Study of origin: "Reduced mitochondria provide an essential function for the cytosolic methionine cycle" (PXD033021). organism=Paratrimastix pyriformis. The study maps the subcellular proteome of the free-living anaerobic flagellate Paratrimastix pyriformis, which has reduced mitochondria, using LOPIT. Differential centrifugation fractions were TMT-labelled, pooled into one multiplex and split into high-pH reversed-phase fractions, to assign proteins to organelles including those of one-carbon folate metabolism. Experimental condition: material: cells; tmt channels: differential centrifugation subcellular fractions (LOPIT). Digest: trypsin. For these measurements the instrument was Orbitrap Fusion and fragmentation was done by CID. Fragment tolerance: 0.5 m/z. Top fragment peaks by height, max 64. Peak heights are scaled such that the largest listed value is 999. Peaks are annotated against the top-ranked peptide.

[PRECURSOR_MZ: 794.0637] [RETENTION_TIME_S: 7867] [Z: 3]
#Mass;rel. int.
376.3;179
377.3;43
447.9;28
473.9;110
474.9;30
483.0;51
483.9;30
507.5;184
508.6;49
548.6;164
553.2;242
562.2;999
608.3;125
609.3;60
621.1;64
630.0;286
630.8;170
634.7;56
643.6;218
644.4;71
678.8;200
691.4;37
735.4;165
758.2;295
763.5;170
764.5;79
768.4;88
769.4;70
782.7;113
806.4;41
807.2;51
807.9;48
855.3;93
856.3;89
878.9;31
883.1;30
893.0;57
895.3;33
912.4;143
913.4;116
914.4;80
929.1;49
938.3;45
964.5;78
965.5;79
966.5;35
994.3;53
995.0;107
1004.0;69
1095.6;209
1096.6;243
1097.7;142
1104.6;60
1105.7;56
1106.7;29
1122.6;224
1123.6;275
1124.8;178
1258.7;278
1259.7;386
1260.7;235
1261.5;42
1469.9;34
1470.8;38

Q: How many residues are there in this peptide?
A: Peptide length = 17 residues.

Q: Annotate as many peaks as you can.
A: y1 (376.3) | y1 iso1 (377.3) | y2 (507.5) | y2 iso1 (508.6) | b8^2+ (548.6) | y8^2+ (562.2) | y3 (608.3) | y3 iso1 (609.3) | b9^2+ (630.0) | y9^2+ (643.6) | b10^2+ (678.8) | b4 (691.4) | b11^2+ (735.4) | b12^2+ (763.5) | y4 (768.4) | b5 (806.4) | b13^2+ (807.2) | y5 (855.3) | y14-H2O^2+ (893.0) | y6 (912.4) | b7 (964.5) | b8 (1095.6) | y8-H2O (1104.6) | y8 (1122.6) | b9 (1258.7)

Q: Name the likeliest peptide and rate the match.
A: [TMT6plex]-NFSLDTGMYPLGSC[Carbamidomethyl]TMK[TMT6plex] (very high, 99%)

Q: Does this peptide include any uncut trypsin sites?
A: There are none.

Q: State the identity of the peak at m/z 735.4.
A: m/z 735.4 represents b11^2+, namely the first 11 residues (NFSLDTGMYPL), charge 2+.

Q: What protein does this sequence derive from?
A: glycine dehydrogenase (aminomethyl-transferring) (B0F466), residues 82 to 98 (other genes whose proteins hold it: 1).

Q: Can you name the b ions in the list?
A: b4, b5, b7, b8, b9, b10, b11, b12 and b13.